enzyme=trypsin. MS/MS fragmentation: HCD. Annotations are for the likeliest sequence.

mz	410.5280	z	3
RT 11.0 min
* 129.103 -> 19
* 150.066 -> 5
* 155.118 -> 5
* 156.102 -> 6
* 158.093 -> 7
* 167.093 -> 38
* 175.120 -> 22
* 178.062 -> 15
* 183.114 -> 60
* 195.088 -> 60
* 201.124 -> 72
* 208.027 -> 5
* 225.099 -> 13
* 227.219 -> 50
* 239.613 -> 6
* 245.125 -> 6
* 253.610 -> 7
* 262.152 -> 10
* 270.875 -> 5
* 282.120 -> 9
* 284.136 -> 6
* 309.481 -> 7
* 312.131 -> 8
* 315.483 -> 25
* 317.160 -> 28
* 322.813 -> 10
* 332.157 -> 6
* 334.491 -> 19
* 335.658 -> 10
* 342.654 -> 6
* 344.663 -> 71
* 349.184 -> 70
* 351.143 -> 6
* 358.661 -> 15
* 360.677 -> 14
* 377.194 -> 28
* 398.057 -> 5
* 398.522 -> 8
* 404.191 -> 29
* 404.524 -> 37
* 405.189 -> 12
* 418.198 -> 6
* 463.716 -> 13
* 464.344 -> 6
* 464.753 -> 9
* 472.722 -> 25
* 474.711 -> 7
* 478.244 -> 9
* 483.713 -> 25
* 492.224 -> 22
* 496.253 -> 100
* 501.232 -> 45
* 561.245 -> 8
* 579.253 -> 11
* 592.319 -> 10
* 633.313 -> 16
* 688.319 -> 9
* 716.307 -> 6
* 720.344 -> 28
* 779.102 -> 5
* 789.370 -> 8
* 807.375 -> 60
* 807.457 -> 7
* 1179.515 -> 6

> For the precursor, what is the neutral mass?
It is 1228.562 Da, since (m/z − 1.00728) × 3 gives that value.

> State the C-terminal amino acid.
Arginine (R).

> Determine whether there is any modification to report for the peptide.
No, none to report.

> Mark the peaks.
175.12	y1 +R
262.15	y2 +S
349.18	y3 +S
496.25	y4 +F
633.31	y5 +H
317.16	y5^2+
720.34	y6 +S
360.68	y6^2+
807.38	y7 +S
404.19	y7^2+
472.72	y8^2+ +H
315.48	y8^3+
501.23	y9^2+ +G
334.49	y9^3+
158.09	y1-NH3
245.13	y2-NH3
332.16	y3-NH3
478.24	y4-H2O
789.37	y7-H2O
463.72	y8-H2O^2+
405.19	b4-H2O
492.22	b5-H2O
579.25	b6-H2O
716.31	b7-H2O
358.66	b7-H2O^2+
201.12	a2
404.52	precursor-H2O^3+
167.09	internal-GH-CO
195.09	internal-GH
225.10	internal-HS
282.12	internal-GHS
312.13	internal-HSS

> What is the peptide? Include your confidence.
EVGHSSHFSSR (prob. 0.99)